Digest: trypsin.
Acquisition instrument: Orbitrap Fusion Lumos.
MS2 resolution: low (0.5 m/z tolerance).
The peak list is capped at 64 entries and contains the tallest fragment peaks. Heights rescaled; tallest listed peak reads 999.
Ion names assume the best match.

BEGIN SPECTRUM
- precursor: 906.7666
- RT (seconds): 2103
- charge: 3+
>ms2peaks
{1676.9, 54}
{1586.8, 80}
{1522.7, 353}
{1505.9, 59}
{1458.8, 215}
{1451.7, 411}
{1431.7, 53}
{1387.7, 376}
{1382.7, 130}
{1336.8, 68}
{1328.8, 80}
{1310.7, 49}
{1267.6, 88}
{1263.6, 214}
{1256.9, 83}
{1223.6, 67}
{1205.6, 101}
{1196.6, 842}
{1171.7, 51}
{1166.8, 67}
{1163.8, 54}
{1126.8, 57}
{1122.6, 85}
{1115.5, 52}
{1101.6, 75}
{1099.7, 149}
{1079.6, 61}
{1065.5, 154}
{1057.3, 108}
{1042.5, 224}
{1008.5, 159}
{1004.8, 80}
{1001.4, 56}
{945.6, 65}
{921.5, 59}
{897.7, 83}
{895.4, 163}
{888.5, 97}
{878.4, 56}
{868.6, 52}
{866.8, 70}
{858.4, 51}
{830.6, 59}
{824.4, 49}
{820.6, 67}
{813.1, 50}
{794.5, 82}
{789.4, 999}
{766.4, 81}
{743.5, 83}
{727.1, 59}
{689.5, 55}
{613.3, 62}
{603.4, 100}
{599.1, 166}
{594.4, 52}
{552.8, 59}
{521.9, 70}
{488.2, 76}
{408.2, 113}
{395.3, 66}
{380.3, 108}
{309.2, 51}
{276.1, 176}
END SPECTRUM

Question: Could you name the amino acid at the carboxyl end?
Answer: It is arginine (R).

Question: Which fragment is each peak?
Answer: 276.1 -> y2, 488.2 -> y4, 789.4 -> y7, 395.3 -> y7++, 888.5 -> y8, 945.6 -> y9, 1042.5 -> y10, 521.9 -> y10++, 1099.7 -> y11, 1196.6 -> y12, 599.1 -> y12++, 1267.6 -> y13, 1382.7 -> y14, 766.4 -> b6, 895.4 -> b7, 1008.5 -> b8, 1065.5 -> b9, 1122.6 -> b10, 1223.6 -> b11, 1451.7 -> b13, 1522.7 -> b14, 1676.9 -> b16, 1205.6 -> b11-H2O, 1263.6 -> b25-H2O++

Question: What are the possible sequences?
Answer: {"M[Oxidation]GREFEELGGTLDAPGPGVPGFPDTR": 0.99}

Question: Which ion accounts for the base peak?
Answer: m/z 789.4 = y7; the last 7 residues (PGFPDTR), charge 1+.

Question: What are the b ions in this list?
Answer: b6, b7, b8, b9, b10, b11, b13, b14 and b16.

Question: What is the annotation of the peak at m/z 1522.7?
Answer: The annotation at m/z 1522.7 is b14, which stands for the first 14 residues (MGREFEELGGTLDA), charge 1+.

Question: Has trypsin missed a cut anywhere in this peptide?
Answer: Cleavage did not occur after R3; the total is 1.